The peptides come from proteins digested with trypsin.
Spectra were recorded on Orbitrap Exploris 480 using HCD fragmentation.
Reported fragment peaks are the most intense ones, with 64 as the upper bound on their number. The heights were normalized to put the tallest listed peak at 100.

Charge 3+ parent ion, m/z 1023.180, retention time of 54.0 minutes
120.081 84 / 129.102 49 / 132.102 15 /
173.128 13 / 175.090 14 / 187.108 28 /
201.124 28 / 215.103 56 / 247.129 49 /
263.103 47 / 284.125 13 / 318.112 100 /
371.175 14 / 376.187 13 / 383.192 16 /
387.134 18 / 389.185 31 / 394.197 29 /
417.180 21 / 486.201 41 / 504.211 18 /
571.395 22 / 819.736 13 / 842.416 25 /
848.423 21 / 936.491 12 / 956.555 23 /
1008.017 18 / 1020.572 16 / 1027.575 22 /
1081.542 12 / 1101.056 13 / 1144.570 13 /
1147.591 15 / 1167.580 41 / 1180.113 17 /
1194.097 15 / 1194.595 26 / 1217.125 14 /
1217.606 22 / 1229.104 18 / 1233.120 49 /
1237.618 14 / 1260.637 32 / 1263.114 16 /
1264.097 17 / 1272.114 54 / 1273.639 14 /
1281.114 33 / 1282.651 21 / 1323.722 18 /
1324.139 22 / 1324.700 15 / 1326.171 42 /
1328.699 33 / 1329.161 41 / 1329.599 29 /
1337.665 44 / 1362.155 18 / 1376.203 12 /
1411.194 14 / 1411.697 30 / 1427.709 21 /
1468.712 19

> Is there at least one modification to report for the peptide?
No, none.

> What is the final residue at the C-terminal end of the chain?
L/I (leucine or isoleucine).

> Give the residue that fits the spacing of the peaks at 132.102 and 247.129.
The gap equals 115.027 and corresponds to aspartate (D), which has a residue mass of 115.027.

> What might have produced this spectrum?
{"VDCVSVGDLLGHAVQRIHDGESVSSLFDI": "firm"}

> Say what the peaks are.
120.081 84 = imm. F / 129.102 49 = ? / 132.102 15 = y1 /
173.128 13 = int(SL-CO) / 175.090 14 = ? / 187.108 28 = a2 /
201.124 28 = int(SL) / 215.103 56 = b2 / 247.129 49 = y2 /
263.103 47 = int(FD) / 284.125 13 = ? / 318.112 100 = b3 /
371.175 14 = ? / 376.187 13 = y3-H2O / 383.192 16 = ? /
387.134 18 = ? / 389.185 31 = a4 / 394.197 29 = y3 /
417.180 21 = b4 / 486.201 41 = b5-H2O / 504.211 18 = b5 /
571.395 22 = ? / 819.736 13 = ? / 842.416 25 = ? /
848.423 21 = ? / 936.491 12 = ? / 956.555 23 = ? /
1008.017 18 = b19^2 / 1020.572 16 = ? / 1027.575 22 = ? /
1081.542 12 = y20-H2O^2 / 1101.056 13 = b21^2 / 1144.570 13 = b22^2 /
1147.591 15 = ? / 1167.580 41 = ? / 1180.113 17 = ? /
1194.097 15 = b23^2 / 1194.595 26 = b23^2 isotope / 1217.125 14 = ? /
1217.606 22 = ? / 1229.104 18 = b24-NH3^2 / 1233.120 49 = y23^2 /
1237.618 14 = b24^2 / 1260.637 32 = ? / 1263.114 16 = ? /
1264.097 17 = ? / 1272.114 54 = b25-H2O^2 / 1273.639 14 = y24-H2O^2 /
1281.114 33 = b25^2 / 1282.651 21 = y24^2 / 1323.722 18 = ? /
1324.139 22 = ? / 1324.700 15 = ? / 1326.171 42 = y25^2 /
1328.699 33 = ? / 1329.161 41 = b26-NH3^2 / 1329.599 29 = ? /
1337.665 44 = b26^2 / 1362.155 18 = ? / 1376.203 12 = ? /
1411.194 14 = b27^2 / 1411.697 30 = b27^2 isotope / 1427.709 21 = ? /
1468.712 19 = b28^2